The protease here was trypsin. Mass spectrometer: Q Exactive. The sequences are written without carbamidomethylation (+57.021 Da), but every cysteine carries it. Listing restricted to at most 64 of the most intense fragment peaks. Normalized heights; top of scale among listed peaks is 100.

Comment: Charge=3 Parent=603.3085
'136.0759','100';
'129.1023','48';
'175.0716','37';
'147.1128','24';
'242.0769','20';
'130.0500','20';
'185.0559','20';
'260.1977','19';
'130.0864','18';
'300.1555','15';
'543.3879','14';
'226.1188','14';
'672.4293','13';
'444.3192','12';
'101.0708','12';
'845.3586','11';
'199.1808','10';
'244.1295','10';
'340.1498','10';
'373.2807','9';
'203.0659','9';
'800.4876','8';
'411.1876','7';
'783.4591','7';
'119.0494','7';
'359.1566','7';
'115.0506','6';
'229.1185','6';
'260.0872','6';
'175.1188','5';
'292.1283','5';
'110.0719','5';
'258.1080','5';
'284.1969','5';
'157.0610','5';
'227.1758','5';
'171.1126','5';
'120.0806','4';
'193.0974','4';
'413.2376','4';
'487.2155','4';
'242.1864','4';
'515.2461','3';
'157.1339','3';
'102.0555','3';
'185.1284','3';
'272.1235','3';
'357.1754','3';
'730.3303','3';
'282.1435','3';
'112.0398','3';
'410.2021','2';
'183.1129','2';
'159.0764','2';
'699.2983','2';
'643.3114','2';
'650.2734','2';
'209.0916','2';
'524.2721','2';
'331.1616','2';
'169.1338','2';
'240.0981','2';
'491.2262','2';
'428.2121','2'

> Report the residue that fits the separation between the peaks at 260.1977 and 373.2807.
The spacing comes out at 113.0830. That corresponds to leucine or isoleucine (L/I), residue mass 113.0841.

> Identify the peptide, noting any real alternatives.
{"DSGVDKDAGYQEVALIK": 0.99}

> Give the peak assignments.
101.0708: immonium Q | 102.0555: immonium E | 129.1023: y1-H2O | 130.0864: y1-NH3 | 136.0759: immonium Y | 147.1128: y1 | 157.1339: AL-CO internal | 171.1126: VA internal | 175.0716: a2 | 185.0559: b2-H2O | 185.1284: AL internal | 199.1808: LI-CO internal | 203.0659: b2 | 227.1758: LI internal | 229.1185: EV internal | 240.0981: QE-H2O internal | 242.0769: b3-H2O | 242.1864: y2-H2O | 244.1295: DK internal | 258.1080: QE internal | 260.0872: b3 | 260.1977: y2 | 272.1235: GVD internal | 282.1435: EVA-H2O internal | 284.1969: VAL internal | 292.1283: YQ internal | 300.1555: EVA internal | 331.1616: a4 | 357.1754: QEV internal | 359.1566: b4 | 373.2807: y3 | 413.2376: EVAL internal | 428.2121: QEVA internal | 444.3192: y4 | 543.3879: y5 | 672.4293: y6 | 699.2983: b7-H2O | 783.4591: y7-NH3 | 800.4876: y7 | 845.3586: b9

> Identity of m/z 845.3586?
m/z 845.3586 represents b9, namely the first 9 residues (DSGVDKDAG), charge 1+.

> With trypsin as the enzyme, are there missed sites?
1 missed, following K6.

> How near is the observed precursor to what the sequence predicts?
The error is +2.1 ppm relative to the theoretical m/z of 603.3073.